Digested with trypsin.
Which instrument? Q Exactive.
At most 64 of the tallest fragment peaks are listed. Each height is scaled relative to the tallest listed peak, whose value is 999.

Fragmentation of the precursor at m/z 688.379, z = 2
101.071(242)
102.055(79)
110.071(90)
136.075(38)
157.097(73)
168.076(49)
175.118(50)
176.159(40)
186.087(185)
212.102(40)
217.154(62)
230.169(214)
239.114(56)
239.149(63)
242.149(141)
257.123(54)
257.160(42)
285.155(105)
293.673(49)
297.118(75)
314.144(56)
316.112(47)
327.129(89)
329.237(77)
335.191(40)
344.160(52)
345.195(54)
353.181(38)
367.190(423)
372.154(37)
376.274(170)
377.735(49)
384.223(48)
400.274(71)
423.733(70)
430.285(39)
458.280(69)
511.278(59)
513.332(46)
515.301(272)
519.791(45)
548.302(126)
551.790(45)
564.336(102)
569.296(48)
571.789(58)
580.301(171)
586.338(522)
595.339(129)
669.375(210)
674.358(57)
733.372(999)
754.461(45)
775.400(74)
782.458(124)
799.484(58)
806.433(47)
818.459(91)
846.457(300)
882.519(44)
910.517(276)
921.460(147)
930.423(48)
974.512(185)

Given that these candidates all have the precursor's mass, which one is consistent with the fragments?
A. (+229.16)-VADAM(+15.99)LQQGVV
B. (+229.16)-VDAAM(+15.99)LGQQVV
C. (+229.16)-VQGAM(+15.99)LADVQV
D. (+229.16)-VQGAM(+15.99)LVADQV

Answer: A ((+229.16)-VADAM(+15.99)LQQGVV). Number of matched b and y ions: 8 for A, 6 for B, 1 for C and 1 for D.

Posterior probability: 99%
Annotated peaks:
- 733.372: b5
- 586.338: b4
- 846.457: b6
- 910.517: b7-CH4SO
- 515.301: b3
- 101.071: Q immonium
- 230.169: cleaved tag
- 669.375: b5-CH4SO
- 974.512: b7
- 782.458: b6-CH4SO
- 285.155: internal QGV
- 818.459: a6
- 329.237: b1
- 400.274: b2
- 217.154: y2
- 314.144: internal QQG
- 384.223: y4-H2O